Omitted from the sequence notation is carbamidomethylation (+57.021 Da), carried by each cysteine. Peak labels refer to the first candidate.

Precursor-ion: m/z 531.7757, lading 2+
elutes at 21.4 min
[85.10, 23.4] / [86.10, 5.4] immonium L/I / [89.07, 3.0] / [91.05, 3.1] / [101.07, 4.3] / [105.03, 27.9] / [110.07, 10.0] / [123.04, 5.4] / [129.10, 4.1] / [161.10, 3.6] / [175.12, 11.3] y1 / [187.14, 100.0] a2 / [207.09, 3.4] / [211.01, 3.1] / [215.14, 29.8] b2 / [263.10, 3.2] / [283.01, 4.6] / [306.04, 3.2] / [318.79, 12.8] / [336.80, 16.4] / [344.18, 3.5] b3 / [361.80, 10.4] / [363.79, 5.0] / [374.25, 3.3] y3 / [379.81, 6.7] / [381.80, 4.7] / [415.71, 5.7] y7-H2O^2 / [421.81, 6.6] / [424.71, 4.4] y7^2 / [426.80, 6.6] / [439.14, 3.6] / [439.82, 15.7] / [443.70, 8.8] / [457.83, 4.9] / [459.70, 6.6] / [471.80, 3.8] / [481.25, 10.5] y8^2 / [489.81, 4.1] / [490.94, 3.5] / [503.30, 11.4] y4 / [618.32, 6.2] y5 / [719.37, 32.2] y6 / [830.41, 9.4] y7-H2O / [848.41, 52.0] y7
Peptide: TLETDEAKR, probability 99%
PTMs: none
Error: +1.5 ppm
Matched intensity: 56%
Backbone bonds with an ion: 7 of 8
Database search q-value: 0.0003
Taxon: Trypanosoma cruzi
Precursor neutral mass: 1061.537 Da

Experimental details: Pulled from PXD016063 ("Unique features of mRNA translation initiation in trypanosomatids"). The study's record names Leishmania tarentolae and Trypanosoma cruzi strain CL Brener. Proteolysis was carried out with trypsin. The instrument used was Q Exactive.